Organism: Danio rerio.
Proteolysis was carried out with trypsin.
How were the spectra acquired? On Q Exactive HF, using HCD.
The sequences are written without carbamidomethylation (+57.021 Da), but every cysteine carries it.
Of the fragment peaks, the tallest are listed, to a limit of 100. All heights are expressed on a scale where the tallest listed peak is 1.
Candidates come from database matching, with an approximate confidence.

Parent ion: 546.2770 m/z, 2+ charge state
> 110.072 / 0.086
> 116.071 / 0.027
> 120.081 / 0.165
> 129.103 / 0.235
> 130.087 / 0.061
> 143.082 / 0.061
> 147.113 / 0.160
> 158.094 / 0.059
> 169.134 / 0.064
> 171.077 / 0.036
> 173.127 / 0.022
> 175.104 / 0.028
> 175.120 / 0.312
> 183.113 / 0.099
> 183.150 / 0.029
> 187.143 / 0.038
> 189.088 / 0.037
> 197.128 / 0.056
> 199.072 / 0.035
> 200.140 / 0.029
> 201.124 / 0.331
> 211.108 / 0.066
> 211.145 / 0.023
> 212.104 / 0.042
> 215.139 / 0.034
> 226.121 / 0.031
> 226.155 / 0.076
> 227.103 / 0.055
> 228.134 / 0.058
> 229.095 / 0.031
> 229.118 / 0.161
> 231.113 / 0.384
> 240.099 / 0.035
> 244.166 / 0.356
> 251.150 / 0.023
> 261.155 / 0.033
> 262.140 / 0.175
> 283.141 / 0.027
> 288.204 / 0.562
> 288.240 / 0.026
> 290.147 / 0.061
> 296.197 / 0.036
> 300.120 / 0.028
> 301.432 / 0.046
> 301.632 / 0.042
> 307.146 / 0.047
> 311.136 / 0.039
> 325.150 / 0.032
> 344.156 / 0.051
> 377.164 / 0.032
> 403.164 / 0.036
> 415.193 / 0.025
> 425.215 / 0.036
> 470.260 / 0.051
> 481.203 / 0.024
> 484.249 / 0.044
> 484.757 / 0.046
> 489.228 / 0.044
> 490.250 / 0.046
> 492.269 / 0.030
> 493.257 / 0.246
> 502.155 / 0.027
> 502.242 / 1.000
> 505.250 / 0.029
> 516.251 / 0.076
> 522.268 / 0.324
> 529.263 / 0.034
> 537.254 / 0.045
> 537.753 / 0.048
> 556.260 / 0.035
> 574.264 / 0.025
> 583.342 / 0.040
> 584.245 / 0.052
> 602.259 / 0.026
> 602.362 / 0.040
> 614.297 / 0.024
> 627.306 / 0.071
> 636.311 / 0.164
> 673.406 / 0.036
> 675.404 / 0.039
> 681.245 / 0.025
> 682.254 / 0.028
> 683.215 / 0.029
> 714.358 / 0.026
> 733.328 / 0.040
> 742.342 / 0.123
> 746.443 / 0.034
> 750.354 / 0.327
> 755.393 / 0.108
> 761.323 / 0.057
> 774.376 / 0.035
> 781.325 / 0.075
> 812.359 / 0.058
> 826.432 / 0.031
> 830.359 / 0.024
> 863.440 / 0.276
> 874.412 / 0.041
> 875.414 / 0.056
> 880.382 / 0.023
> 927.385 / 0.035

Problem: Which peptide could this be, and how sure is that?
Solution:
  EVINNPSYR, 99%

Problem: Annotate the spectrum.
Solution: a2 201.124, y6 750.354, y4 522.268, y1 175.120, y7 863.440, y5 636.311, b2 229.118, b2-18 211.108, y1-17 158.094, y6-17 733.328, y3 425.215
Likely also present: ESTFHIDDK [z=2] - y1 147.113, y2 262.140, y4 490.250, b5 602.259, y5 627.306, y6 774.376